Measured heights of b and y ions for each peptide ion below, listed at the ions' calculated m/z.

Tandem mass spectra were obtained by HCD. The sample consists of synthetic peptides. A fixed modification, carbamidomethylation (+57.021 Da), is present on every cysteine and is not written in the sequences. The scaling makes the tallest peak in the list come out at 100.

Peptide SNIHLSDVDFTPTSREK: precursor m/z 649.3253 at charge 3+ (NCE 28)
- (147.113,11%) <y1>
- (202.082,9%) <b2>
- (315.166,3%) <b3>
- (359.198,40%) <y6++>
- (409.722,9%) <y7++>
- (452.225,9%) <b4>
- (483.256,4%) <y8++>
- (491.235,10%) <b9++>
- (519.289,6%) <y4>
- (565.309,10%) <b5>
- (590.304,7%) <y10++>
- (615.293,10%) <b11++>
- (620.336,9%) <y5>
- (652.341,4%) <b6>
- (691.333,6%) <y12++>
- (717.389,100%) <y6>
- (747.875,8%) <y13++>
- (767.368,14%) <b7>
- (816.405,11%) <y14++>
- (818.437,11%) <y7>
- (866.437,8%) <b8>
- (872.947,5%) <y15++>
- (965.505,3%) <y8>
- (981.464,43%) <b9>
- (1080.532,3%) <y9>
- (1128.532,12%) <b10>
- (1229.580,4%) <b11>

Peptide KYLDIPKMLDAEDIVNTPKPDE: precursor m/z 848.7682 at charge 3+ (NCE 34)
- (148.060,10%) <y1>
- (263.087,13%) <y2>
- (292.166,15%) <b2>
- (360.140,100%) <y3>
- (405.250,13%) <b3>
- (488.235,16%) <y4>
- (495.278,3%) <b8++>
- (520.277,25%) <b4>
- (551.820,3%) <b9++>
- (585.288,72%) <y5>
- (609.334,6%) <b10++>
- (633.361,50%) <b5>
- (686.336,18%) <y6>
- (709.373,4%) <b12++>
- (730.413,4%) <b6>
- (766.887,35%) <b13++>
- (800.378,26%) <y7>
- (823.429,6%) <b14++>
- (858.508,3%) <b7>
- (899.447,26%) <y8>
- (956.472,4%) <y17++>
- (989.549,4%) <b8>
- (1012.531,6%) <y9>
- (1102.633,3%) <b9>
- (1127.558,9%) <y10>
- (1208.601,3%) <y21++>
- (1217.660,3%) <b10>
- (1256.600,4%) <y11>
- (1288.697,3%) <b11>
- (1327.638,4%) <y12>

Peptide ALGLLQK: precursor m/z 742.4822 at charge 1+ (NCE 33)
- (147.113,13%) <y1>
- (185.128,14%) <b2>
- (242.150,88%) <b3>
- (275.171,49%) <y2>
- (355.234,100%) <b4>
- (388.255,54%) <y3>
- (468.318,29%) <b5>
- (501.340,10%) <y4>
- (558.361,39%) <y5>
- (596.377,11%) <b6>
- (671.445,5%) <y6>

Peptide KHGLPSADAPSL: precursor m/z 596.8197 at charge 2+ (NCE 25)
- (132.102,3%) <y1>
- (219.134,4%) <y2>
- (266.161,7%) <b2>
- (316.187,100%) <y3>
- (323.183,2%) <b3>
- (387.224,12%) <y4>
- (403.711,2%) <b8++>
- (436.267,31%) <b4>
- (439.230,18%) <b9++>
- (487.756,31%) <b10++>
- (502.251,1%) <y5>
- (531.272,34%) <b11++>
- (533.319,2%) <b5>
- (620.352,2%) <b6>
- (660.320,1%) <y7>
- (691.389,5%) <b7>
- (757.373,25%) <y8>
- (806.416,14%) <b8>
- (870.457,1%) <y9>
- (877.453,95%) <b9>
- (927.478,3%) <y10>
- (1061.537,3%) <b11>

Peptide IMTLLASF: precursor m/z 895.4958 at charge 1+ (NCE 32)
- (166.086,6%) <y1>
- (245.132,33%) <b2>
- (253.118,21%) <y2>
- (346.180,100%) <b3>
- (459.264,54%) <b4>
- (572.348,8%) <b5>

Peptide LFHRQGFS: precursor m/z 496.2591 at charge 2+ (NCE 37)
- (106.050,13%) <y1>
- (253.118,8%) <y2>
- (341.693,3%) <b5++>
- (366.183,63%) <y6++>
- (370.204,6%) <b6++>
- (398.219,4%) <b3>
- (439.717,15%) <y7++>
- (554.320,4%) <b4>
- (594.299,48%) <y5>
- (682.378,5%) <b5>
- (731.358,100%) <y6>
- (739.400,11%) <b6>
- (878.427,28%) <y7>

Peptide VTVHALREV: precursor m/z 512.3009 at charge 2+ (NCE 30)
- (118.086,10%) <y1>
- (201.123,17%) <b2>
- (362.709,100%) <y6++>
- (389.240,5%) <b7++>
- (403.230,6%) <y3>
- (412.243,45%) <y7++>
- (437.251,9%) <b4>
- (453.761,11%) <b8++>
- (462.767,50%) <y8++>
- (508.288,5%) <b5>
- (516.314,17%) <y4>
- (587.351,59%) <y5>
- (724.410,53%) <y6>
- (823.478,22%) <y7>
- (906.516,4%) <b8>
- (924.526,6%) <y8>